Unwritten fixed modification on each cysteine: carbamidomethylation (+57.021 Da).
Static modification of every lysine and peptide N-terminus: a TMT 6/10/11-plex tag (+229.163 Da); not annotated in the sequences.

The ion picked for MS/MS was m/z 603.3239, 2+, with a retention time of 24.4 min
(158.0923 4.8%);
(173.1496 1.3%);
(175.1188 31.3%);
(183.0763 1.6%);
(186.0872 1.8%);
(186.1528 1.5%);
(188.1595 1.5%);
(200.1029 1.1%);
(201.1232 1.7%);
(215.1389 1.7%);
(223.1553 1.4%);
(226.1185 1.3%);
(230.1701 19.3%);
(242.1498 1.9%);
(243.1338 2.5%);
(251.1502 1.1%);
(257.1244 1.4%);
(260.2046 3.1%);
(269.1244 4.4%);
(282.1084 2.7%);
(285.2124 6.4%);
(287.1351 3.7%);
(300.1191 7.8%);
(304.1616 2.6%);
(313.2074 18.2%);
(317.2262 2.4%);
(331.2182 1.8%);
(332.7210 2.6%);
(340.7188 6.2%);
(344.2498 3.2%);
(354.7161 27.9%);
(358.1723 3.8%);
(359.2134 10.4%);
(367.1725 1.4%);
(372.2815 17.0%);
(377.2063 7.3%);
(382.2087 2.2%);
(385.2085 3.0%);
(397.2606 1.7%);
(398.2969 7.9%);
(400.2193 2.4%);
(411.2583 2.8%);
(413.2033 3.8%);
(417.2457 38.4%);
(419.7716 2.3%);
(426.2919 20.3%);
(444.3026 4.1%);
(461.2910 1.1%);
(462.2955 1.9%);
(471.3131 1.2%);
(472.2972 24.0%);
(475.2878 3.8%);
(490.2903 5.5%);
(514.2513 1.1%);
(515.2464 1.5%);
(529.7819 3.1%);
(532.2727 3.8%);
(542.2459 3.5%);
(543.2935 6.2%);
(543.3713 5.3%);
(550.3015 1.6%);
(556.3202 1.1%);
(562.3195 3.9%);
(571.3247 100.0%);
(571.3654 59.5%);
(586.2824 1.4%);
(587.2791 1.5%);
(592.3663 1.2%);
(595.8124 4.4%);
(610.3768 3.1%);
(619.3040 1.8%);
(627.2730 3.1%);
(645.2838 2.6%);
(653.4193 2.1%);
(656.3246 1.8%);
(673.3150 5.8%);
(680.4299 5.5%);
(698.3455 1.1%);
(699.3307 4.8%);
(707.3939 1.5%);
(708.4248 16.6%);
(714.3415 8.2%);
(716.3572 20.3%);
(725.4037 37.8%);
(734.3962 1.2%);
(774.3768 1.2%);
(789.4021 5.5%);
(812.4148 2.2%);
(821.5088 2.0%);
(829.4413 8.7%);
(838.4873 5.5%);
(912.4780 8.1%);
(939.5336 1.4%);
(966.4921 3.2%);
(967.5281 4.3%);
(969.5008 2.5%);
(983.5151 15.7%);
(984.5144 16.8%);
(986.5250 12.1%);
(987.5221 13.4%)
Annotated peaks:
571.3247	parent-CH4SO 2+
417.2457	y3
725.4037	b5-CH4SO
175.1188	y1
426.2919	b2-CH4SO
716.3572	y6
230.1701	intact tag
829.4413	y7
377.2063	b1
490.2903	b2
838.4873	b6-CH4SO
789.4021	b5
699.3307	y6-NH3
158.0923	y1-NH3
967.5281	b7-CH4SO
532.2727	y4
287.1351	y2-NH3
610.3768	b4-CH4SO
304.1616	y2
400.2193	y3-NH3
812.4148	y7-NH3
462.2955	a2
619.3040	y5
515.2464	y4-NH3
698.3455	y6-H2O
Rank 1: M(+15.99)IPSDLER 0.99
PTMs: oxidation on M1; Formula: C48[13C]4H89N12[15N]O17S; Monoisotopic mass: 1204.6325 Da; Precursor mass error: +0.6 ppm; Bonds covered: 7 of 7; Protein: Glutamate decarboxylase 2 (Gad2, Q05683); Organism: Rattus norvegicus

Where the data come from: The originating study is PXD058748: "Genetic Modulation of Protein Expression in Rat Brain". Derived from Rattus norvegicus. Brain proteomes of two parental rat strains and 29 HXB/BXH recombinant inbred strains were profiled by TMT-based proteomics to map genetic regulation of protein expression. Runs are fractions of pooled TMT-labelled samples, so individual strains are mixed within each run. The sample: material: whole brain. The peptides result from digestion with trypsin. Mass spectrometer: Orbitrap Fusion. Fragmentation method: HCD.